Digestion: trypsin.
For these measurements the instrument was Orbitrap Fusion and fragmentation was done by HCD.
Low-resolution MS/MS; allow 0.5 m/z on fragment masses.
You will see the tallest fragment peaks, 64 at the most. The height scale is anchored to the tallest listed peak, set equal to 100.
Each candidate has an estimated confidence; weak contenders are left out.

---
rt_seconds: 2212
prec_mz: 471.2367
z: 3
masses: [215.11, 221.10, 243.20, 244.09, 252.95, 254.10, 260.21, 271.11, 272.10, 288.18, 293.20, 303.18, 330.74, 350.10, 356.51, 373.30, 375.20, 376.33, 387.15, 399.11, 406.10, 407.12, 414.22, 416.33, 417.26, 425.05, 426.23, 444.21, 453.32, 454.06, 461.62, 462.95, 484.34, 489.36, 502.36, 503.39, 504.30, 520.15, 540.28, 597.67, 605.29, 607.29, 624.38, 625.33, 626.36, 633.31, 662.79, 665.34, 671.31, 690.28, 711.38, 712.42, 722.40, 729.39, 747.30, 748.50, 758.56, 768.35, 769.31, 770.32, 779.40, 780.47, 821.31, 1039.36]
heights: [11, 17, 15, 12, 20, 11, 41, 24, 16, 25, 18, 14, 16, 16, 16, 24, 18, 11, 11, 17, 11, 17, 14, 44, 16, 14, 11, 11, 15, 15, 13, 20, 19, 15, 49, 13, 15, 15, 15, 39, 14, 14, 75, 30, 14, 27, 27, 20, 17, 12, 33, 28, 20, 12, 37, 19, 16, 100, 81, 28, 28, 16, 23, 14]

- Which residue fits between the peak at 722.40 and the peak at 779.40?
  Difference 57.00, in line with glycine (G) (residue mass 57.02).

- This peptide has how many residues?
  A total of 12 residues.

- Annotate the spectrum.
  260.21  y2 +IK
373.30  y3 +I
502.36  y4 +E
665.34  y5 +Y
722.40  y6 +G
779.40  y7 +G
597.67  y10^2 +REE
662.79  y11^2 +M
375.20  b3 +SMR
504.30  b4 +E
690.28  b6 +EG
747.30  b7 +G
1039.36  b9 +YE
520.15  b9^2
243.20  y2-NH3
484.34  y4-H2O
624.38  b11-H2O^2
605.29  a5
633.31  b5 or b11^2
503.39  y4 13C
748.50  b7 13C
780.47  y7 13C

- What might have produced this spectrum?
  SMREEGGYEIIK
Estimated probability: 0.90